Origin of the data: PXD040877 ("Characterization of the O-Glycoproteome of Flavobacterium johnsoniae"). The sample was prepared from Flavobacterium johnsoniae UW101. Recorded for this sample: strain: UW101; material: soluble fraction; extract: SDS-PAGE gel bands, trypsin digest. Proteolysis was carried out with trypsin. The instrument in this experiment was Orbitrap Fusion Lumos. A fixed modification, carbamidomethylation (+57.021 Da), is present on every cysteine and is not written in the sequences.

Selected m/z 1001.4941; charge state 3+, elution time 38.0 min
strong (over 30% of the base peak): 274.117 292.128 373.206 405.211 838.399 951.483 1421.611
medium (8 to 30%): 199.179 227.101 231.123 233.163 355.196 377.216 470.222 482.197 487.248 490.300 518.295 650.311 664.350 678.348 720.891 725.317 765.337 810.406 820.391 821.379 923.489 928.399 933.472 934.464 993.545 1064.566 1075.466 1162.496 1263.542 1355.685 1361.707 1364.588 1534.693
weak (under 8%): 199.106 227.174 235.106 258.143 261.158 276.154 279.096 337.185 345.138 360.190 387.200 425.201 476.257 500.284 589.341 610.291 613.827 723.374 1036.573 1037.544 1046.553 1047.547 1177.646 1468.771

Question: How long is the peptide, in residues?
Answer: Number of residues: 26.

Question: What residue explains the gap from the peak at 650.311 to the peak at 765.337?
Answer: The spacing of 115.026 matches aspartate (D), whose residue mass is 115.027.

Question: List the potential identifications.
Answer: GSFLILDKHTNEIIGTTSFYDYNPEK (99%)

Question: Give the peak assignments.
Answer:
276.154,y2 +EK
373.206,y3 +P
487.248,y4 +N
650.311,y5 +Y
765.337,y6 +D
928.399,y7 +Y
1075.466,y8 +F
1162.496,y9 +S
1263.542,y10 +T
1364.588,y11 +T
1421.611,y12 +G
1534.693,y13 +I
292.128,b3 +GSF
405.211,b4 +L
518.295,b5 +I
613.827,b11²⁺
1355.685,b12 +E
678.348,b12²⁺
1468.771,b13 +I
258.143,y2-H2O
355.196,y3-H2O
470.222,y4-NH3
274.117,b3-H2O
387.200,b4-H2O
500.284,b5-H2O
993.545,b9-H2O
377.216,a4
490.300,a5
199.106,internal PE-CO
199.179,internal LI-CO
227.101,internal PE
227.174,internal LI
233.163,internal FL-CO
235.106,internal SF
261.158,internal FL
279.096,internal YD
345.138,internal TNE
482.197,internal HTNE

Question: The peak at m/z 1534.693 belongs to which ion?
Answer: At m/z 1534.693: y13, corresponding to the last 13 residues (IGTTSFYDYNPEK), charge 1+.

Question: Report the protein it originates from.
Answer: N-acetyltransferase domain-containing protein (Fjoh_4701, A5FAR4), residues 65 to 90.

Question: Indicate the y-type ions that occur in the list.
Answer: y2, y3, y4, y5, y6, y7, y8, y9, y10, y11, y12 and y13.